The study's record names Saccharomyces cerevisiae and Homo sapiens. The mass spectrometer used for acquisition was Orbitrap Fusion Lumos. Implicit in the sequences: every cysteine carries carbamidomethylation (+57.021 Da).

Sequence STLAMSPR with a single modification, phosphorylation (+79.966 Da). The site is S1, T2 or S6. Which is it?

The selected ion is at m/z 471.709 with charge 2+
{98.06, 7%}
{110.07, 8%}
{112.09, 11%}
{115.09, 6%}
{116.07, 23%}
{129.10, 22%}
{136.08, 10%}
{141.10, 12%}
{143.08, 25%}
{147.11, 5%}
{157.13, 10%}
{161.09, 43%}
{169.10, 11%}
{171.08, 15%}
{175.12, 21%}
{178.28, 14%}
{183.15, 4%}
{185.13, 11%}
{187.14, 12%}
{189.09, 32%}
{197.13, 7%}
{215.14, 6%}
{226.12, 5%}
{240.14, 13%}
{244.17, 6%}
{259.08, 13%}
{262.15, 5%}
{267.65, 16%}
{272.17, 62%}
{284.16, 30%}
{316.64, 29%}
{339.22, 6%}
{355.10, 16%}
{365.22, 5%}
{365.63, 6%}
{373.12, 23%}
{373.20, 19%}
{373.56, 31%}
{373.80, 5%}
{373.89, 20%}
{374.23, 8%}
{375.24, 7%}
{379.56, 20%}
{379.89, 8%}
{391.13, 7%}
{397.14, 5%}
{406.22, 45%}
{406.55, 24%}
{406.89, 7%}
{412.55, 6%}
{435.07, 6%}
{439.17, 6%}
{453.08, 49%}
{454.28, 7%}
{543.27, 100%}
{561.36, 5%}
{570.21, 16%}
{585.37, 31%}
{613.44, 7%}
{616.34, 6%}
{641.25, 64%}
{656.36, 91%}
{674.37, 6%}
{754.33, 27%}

With the modification on S6 there is a fit to b2 at 189.09, y5 at 641.25 and y6 at 754.33; with it on T2 there is not. The site that agrees with b2 at 189.09, y5 at 641.25 and y6 at 754.33 is S6 and not S1. S6 bears the modification, and the peptide is STLAMS(ph)PR.

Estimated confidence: 0.99
Interpreted peaks: 112.09 -> imm(R-NH3), 157.13 -> LA-CO internal, 161.09 -> a2, 171.08 -> b2-H2O, 175.12 -> y1, 185.13 -> LA internal, 187.14 -> TL-CO internal, 189.09 -> b2, 197.13 -> TL-H2O internal, 215.14 -> TL internal, 272.17 -> y2, 284.16 -> b3-H2O, 439.17 -> y3, 543.27 -> y5-H3PO4, 570.21 -> y4, 641.25 -> y5, 656.36 -> y6-H3PO4, 754.33 -> y6